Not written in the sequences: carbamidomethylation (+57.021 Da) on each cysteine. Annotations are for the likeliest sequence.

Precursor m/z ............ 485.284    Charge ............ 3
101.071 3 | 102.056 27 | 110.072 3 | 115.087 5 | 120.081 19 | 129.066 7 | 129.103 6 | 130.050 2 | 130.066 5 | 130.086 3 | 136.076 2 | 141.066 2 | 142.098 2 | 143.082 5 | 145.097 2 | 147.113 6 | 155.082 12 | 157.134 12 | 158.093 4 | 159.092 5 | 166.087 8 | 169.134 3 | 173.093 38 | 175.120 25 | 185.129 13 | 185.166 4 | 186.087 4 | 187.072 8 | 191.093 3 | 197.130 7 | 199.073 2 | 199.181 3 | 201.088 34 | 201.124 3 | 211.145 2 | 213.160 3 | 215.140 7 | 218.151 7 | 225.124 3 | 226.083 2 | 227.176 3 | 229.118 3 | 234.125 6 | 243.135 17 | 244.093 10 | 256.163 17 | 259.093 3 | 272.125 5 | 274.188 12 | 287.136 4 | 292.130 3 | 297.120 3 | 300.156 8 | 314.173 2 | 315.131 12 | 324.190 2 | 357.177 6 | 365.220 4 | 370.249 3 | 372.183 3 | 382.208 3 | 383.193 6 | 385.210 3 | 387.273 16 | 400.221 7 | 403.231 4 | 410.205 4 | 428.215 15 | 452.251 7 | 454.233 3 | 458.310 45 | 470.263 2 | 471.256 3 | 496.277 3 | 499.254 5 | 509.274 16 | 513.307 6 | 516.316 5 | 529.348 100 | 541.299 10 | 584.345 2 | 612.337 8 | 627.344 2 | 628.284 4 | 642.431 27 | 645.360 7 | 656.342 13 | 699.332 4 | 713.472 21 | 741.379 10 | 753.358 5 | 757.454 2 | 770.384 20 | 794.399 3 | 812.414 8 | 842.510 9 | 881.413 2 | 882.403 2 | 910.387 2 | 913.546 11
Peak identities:
a2: 101.07
immonium E: 102.06
AA-CO internal: 115.09
b2: 129.07
AA internal: 143.08
IA-CO internal: 157.13
a3: 158.09
AE-CO internal: 173.09
y1: 175.12
IA internal: 185.13
LV-CO internal: 185.17
b3: 186.09
GE internal: 187.07
LI-CO internal: 199.18
AE internal: 201.09
LV internal: 213.16
EL-CO internal: 215.14
EL-H2O internal: 225.12
GGE-H2O internal: 226.08
LI internal: 227.18
EL internal: 243.14
GGE internal: 244.09
AEA internal: 272.13
y2: 274.19
a4: 287.14
b4-H2O: 297.12
GEL internal: 300.16
IAE internal: 314.17
b4: 315.13
GGEL internal: 357.18
y3-NH3: 370.25
IAEA internal: 385.21
y3: 387.27
a5: 400.22
b5-H2O: 410.21
b5: 428.22
y4: 458.31
a6: 513.31
y5: 529.35
b6: 541.30
a7: 584.35
b7: 612.34
y6: 642.43
y7: 713.47
b8: 741.38
b9-H2O: 794.40
b9: 812.41
y8: 842.51
y9: 913.55
Proposed peptide: AGGELIAEAIAALVR [99%]
Modifications: none
Chemical formula: C64H112N18O20
Theoretical neutral mass: 1452.8300 Da
Intensity explained: 70%
Cleavages seen: 13 of 14
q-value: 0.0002
Protein match: Glucosamine-6-phosphate deaminase (nagB, A0ABY3YYK0)
Neutral mass: 1452.830 Da
Residues whose order the peaks leave open: A1-G2

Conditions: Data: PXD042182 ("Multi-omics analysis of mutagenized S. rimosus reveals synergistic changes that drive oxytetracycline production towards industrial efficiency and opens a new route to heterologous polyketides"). The sample comes from Streptomyces rimosus subsp. rimosus. Sample details: material: cells. The protease here was trypsin. Spectrometer: Q Exactive HF. Multiply charged fragments may be listed at their singly charged m/z, since the data were charge-deconvoluted.